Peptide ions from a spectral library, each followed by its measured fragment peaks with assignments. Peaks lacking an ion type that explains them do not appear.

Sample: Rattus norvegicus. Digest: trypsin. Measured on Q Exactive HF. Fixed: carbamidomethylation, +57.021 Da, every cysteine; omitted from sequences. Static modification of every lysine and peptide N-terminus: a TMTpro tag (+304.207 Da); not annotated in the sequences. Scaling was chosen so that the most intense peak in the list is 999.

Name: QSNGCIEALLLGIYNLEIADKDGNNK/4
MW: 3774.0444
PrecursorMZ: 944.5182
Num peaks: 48
136.076 40 Imm-Y
243.134 66 internal-IE
278.113 28 internal-YN
284.197 26 internal-LLG
305.214 36 tag ion
314.171 54 internal-IEA
391.198 25 internal-IYN
433.273 74 b1
451.320 64 y1
565.363 40 y2
634.348 48 b3
691.369 107 b4
736.427 147 y4
823.405 32 a5
834.372 43 b5-NH3
851.398 427 b5
851.457 50 y5
936.489 40 a6
947.459 34 b6-NH3
964.483 320 b6
1065.533 23 a7
1076.503 81 b7-NH3
1093.526 653 b7
1146.546 65 b8-H2O
1164.563 999 b8
1277.648 447 b9
1283.757 165 y6
1390.732 193 b10
1398.784 139 y7
1469.821 220 y8
1503.816 58 b11
1560.838 48 b12
1582.905 177 y9
1693.937 51 y10-H2O
1711.947 202 y10
1825.031 124 y11
1922.051 38 y12-NH3
1939.074 197 y12
2064.111 39 b16
2085.116 58 y13-NH3
2102.138 356 y13
2198.201 23 y14-NH3
2215.222 130 y14
2255.221 128 y15-NH3
2272.244 522 y15
2368.308 45 y16-NH3
2385.327 192 y16
2498.419 59 y17
Confidence: 99%

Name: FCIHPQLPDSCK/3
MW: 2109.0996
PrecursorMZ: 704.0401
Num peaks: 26
110.071 865 Imm-H
198.124 73 internal-PQ-CO
226.119 432 internal-PQ
305.214 101 tag ion
339.202 114 internal-PQL
451.320 209 y1
452.283 100 b1
584.318 51 a2
611.350 73 y2
612.313 409 b2
697.404 170 a3
698.379 360 y3
725.397 581 b3
813.409 133 y4
834.461 399 a4
862.456 784 b4
892.451 52 y5-H2O
910.462 999 y5
959.509 58 b5
1023.547 211 y6
1059.573 261 a6
1087.567 421 b6
1172.656 133 a7
1200.652 118 b7
1248.658 211 y8
1367.703 28 y9-H2O
Confidence: 99%